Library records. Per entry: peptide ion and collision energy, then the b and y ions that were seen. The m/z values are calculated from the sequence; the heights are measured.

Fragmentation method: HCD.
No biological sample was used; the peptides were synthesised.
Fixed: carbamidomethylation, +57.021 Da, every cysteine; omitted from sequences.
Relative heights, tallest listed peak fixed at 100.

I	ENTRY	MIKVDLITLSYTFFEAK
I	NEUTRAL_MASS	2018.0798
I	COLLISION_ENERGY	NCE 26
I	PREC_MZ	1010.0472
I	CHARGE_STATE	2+
# Product m/z	RelativeIntensity %	label
147.1128	4	y1
218.1499	8	y2
245.1318	7	b2
347.1925	6	y3
373.2268	19	b3
472.2952	52	b4
494.2609	13	y4
587.3221	31	b5
641.3293	8	y5
700.4062	40	b6
742.3770	16	y6
813.4903	55	b7
887.9849	74	y15++
905.4404	31	y7
914.5380	20	b8
992.4724	68	y8
1027.6221	18	b9
1105.5564	35	y9
1206.6041	100	y10
1319.6882	51	y11
1432.7722	22	y12
1547.7992	49	y13
1646.8676	26	y14

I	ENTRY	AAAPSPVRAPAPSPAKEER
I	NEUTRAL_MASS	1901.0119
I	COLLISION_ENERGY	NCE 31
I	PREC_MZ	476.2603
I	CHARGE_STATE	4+
# Product m/z	RelativeIntensity %	label
143.0815	56	b2
175.1190	5	y1
214.1186	14	b3
281.1532	1	y4++
304.1616	8	y2
305.1628	1	y8+++
365.1981	29	y6++
408.7141	2	y7++
433.2041	5	y3
457.2405	17	y8++
502.2792	49	y14+++
531.2899	39	y15+++
541.2855	2	y10++
561.2991	7	y4
563.6408	100	y16+++
587.3198	29	y17+++
587.3224	29	b13++
610.9989	2	y18+++
632.3362	5	y5
704.3888	3	y13++
729.3890	24	y6
752.9152	75	y14++
796.4312	36	y15++
816.4210	7	y7
844.9576	7	y16++
864.4574	1	b18++
913.4738	6	y8

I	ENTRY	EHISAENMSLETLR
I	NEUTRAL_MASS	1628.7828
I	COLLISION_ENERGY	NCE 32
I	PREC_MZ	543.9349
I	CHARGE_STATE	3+
# Product m/z	RelativeIntensity %	label
175.1190	17	y1
267.1088	25	b2
288.2030	5	y2
316.1923	3	y5++
334.1559	1	b6++
380.1928	25	b3
389.2507	33	y3
391.1774	5	b7++
456.6976	1	b8++
467.2249	9	b4
518.2933	81	y4
538.2620	12	b5
631.3774	73	y5
667.3046	28	b6
718.4094	100	y6
781.3475	54	b7
849.4499	13	y7
912.3880	6	b8
963.4928	3	y8
999.4200	4	b9